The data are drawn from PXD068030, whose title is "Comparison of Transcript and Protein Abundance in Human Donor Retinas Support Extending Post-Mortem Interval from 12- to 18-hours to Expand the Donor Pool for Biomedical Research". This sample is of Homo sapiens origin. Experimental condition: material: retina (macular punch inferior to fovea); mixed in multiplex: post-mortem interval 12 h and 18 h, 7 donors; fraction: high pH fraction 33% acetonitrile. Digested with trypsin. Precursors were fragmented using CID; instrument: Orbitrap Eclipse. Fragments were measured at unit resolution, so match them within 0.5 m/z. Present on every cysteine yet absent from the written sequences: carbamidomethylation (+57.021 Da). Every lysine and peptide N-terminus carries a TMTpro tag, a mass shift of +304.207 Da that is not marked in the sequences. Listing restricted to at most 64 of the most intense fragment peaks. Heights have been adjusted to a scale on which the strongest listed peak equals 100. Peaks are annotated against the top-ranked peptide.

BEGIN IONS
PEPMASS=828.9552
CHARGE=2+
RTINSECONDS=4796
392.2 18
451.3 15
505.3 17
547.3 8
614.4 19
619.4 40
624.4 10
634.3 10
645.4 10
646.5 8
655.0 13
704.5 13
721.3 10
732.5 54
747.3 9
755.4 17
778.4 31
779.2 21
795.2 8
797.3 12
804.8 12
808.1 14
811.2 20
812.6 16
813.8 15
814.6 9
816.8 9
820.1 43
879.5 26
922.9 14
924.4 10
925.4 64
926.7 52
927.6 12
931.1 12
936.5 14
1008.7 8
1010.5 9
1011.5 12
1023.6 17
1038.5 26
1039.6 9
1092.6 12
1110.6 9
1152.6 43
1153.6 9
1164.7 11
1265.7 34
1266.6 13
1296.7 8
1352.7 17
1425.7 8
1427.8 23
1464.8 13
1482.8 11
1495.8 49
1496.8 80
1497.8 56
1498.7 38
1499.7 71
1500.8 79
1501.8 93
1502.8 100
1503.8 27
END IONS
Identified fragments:
y4: 547.3
y5: 634.3
y6: 721.3
y7: 778.4
y8: 925.4
y9: 1038.5
y10: 1152.6
y11: 1265.7
b1: 392.2
b2: 505.3
b3: 619.4
b4: 732.5
b5: 879.5
b6: 936.5
b7: 1023.6
b8: 1110.6
b9: 1296.7
b11: 1482.8
b8-H2O: 1092.6
b11-H2O: 1464.8
a4: 704.5
precursor-H2O^2+: 820.1
y9 iso1: 1039.6
y10 iso1: 1153.6
y11 iso1: 1266.6
Call: SLNIFGSSWSVR
Confidence in the match: confident
Modifications: only the fixed ones
Formula: C69[13C]7H118N18[15N]2O21
Theoretical neutral mass: 1655.8956 Da
Cleavages seen: 10 of 11
Order taken from the database: S10-V11